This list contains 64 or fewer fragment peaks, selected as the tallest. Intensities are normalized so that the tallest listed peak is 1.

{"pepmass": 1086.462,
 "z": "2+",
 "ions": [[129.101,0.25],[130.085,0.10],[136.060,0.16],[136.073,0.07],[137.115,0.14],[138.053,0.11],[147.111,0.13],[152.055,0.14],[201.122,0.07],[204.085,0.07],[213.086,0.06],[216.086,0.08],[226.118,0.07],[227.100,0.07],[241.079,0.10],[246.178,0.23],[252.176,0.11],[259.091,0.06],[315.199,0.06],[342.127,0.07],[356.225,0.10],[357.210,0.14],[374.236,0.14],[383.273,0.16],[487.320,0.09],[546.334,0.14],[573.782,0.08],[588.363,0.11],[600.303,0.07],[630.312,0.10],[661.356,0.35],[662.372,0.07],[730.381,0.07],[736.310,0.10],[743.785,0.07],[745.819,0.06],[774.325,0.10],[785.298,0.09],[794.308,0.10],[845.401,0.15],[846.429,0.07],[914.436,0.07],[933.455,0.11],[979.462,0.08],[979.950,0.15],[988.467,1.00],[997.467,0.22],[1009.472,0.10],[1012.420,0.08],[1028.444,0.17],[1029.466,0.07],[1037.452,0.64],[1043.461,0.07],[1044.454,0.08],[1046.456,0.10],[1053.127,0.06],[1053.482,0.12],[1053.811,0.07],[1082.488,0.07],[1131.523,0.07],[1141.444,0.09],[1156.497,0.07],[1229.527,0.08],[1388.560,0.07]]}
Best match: RIIYDS[Phospho]DS[Phospho]ESEETLQVK
Confidence: strong, 90%
Other candidates: RIIYDS[Phospho]DSES[Phospho]EETLQVK (very weak, 5%)
Positional isomers that this scan does not fully resolve.
Modifications: phosphorylation on S6 and phosphorylation on S8 | Matched intensity: 44% | Organism: Homo sapiens | Neutral mass: 2170.909 Da
Fragment assignments, taking the likeliest candidate:
129.101: y1-H2O
130.085: y1-NH3
136.073: imm. Y
147.111: y1
241.079: int(EE-H2O)
246.178: y2
252.176: b2-H2O
259.091: int(EE)
356.225: y3-H2O
357.210: y3-NH3
374.236: y3
383.273: b3
487.320: y4
546.334: b4
588.363: y5
661.356: b5
730.381: b6-H3PO4
743.785: b12-H3PO4++
794.308: b13-H3PO4++
845.401: b7-H3PO4
1012.420: b8-H3PO4
1037.452: p-H3PO4++
1131.523: y10-H3PO4
1141.444: b9-H3PO4
1229.527: y10

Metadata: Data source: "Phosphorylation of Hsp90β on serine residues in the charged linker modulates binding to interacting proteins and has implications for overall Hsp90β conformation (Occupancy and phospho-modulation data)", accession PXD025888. Source species: Homo sapiens. Hsp90β immunopurified, SDS-PAGE, trypsin/LysC digestion, SILAC heavy reference mixed 1:1; or miST digestion with TiO2 phosphopeptide enrichment. Orbitrap Fusion, nanoLC C18, PRM or DDA. Measurements were performed with Orbitrap Fusion as the instrument.